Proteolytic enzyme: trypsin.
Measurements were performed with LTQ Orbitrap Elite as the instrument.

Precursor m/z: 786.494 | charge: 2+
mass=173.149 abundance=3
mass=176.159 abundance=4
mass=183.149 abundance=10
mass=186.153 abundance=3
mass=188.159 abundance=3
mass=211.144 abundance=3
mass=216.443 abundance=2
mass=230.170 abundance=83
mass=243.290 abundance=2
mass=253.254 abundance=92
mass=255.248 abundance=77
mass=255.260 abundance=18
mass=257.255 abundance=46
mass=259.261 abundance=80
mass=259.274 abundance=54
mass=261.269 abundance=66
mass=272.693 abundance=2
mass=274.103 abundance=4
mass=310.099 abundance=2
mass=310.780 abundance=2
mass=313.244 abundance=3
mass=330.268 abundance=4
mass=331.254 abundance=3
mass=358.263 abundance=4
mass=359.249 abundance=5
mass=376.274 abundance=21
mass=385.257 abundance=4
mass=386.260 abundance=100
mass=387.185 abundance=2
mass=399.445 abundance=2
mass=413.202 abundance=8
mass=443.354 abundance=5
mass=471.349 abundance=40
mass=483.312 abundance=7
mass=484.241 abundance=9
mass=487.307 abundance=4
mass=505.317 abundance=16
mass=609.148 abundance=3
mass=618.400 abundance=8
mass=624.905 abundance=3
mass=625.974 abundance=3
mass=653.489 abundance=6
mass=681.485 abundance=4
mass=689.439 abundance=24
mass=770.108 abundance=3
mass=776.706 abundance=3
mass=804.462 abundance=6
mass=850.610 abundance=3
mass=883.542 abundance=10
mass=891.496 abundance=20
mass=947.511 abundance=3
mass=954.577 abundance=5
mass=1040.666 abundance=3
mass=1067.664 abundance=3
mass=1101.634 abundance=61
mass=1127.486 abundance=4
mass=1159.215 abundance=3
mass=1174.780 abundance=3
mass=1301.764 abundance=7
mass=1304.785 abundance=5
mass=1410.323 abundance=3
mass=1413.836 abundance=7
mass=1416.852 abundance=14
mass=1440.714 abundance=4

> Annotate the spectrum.
376.274: y1
505.317: y2
618.400: y3
689.439: y4
804.462: y5
891.496: y6
1101.634: y8
471.349: b2
681.485: b4
883.542: b6
954.577: b7
1067.664: b8
358.263: y1-H2O
359.249: y1-NH3
487.307: y2-H2O
443.354: a2
653.489: a4
274.103: int. SDA
387.185: int. ISDA
413.202: int. PISD
484.241: int. PISDA
230.170: intact tag

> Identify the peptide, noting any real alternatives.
{"LK(tmt)PISDAIEK(tmt)": "confident, 99%"}

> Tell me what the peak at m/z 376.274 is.
The peak at m/z 376.274 is assigned to y1, which represents the last residue (K), charge 1+.

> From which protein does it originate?
Uncharacterized protein (MGAL_10B032349, A0A8B6FAJ5), residues 151 to 160.

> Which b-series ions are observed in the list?
b2, b4, b6, b7 and b8.